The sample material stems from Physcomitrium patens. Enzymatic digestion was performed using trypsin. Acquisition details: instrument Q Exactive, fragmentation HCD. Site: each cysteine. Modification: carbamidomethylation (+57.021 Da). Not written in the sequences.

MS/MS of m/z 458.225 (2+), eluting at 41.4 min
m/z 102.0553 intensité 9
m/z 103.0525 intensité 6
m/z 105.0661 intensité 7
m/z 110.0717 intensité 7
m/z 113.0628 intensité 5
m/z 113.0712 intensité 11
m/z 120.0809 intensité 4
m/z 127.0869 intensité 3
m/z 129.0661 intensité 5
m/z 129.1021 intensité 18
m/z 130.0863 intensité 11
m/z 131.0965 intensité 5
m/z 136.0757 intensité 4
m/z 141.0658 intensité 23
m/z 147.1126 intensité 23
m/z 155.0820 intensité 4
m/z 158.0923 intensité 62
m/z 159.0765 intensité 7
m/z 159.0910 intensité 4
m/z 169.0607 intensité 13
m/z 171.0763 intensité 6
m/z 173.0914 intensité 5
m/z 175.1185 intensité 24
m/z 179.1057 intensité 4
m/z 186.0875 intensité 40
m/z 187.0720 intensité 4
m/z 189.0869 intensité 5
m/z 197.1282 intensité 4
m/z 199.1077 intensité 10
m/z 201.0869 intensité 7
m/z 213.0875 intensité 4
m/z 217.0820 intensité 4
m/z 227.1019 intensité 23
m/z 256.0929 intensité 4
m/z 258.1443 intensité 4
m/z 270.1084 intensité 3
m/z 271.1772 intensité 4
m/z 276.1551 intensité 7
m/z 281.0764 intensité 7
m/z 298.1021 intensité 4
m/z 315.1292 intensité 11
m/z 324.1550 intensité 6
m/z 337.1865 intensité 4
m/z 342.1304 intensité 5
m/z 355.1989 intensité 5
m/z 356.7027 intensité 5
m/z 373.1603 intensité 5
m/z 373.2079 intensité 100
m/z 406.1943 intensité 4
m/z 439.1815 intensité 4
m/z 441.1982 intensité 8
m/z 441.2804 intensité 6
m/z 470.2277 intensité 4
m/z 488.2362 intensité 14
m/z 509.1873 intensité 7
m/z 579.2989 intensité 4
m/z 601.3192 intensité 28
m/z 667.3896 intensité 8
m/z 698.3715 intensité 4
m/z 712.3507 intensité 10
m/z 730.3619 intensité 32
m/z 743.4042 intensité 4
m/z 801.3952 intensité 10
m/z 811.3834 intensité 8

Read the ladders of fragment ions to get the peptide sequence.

The precursor has m/z 458.225 and charge 2+, which gives a neutral mass of 914.435 Da.

In the y series, reading runs from the C-terminus and begins at water plus a proton (19.018):
y1 147.1126: +128.0948 = K
y2 276.1551: +129.0425 = E
y3 373.2079: +97.0528 = P
y4 488.2362: +115.0283 = D
y5 601.3192: +113.0830 = L/I
y6 730.3619: +129.0427 = E
y7 801.3952: +71.0333 = A
Intact peptide (MH+) less the final y ion: 114.05 = N

From a start of one proton (1.007), the b ions read from the N-terminal end:
b2 186.0875: +185.0802 = a gap that may be A + N, or G + Q (this step gives no order)
b3 315.1292: +129.0417 = E

The peptide matched here is NAELDPEK; its mass is calculated as 914.435 Da. These steps cannot tell L from I.

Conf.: 0.99
Fragment matches:
y3: 373.2079
a2: 158.0923
b2: 186.0875
y6: 730.3619
y5: 601.3192
internal PE: 227.1019
y1: 147.1126
y1-H2O: 129.1021
y4: 488.2362
b2-NH3: 169.0607
b3: 315.1292
y1-NH3: 130.0863
y6-H2O: 712.3507
internal PE-CO: 199.1077
y7: 801.3952
imm E: 102.0553
y2: 276.1551
internal AE: 201.0869
y3-H2O: 355.1989
internal DPE: 342.1304
internal AE-CO: 173.0914
y2-H2O: 258.1443
y4-H2O: 470.2277
b3-NH3: 298.1021
internal DP: 213.0875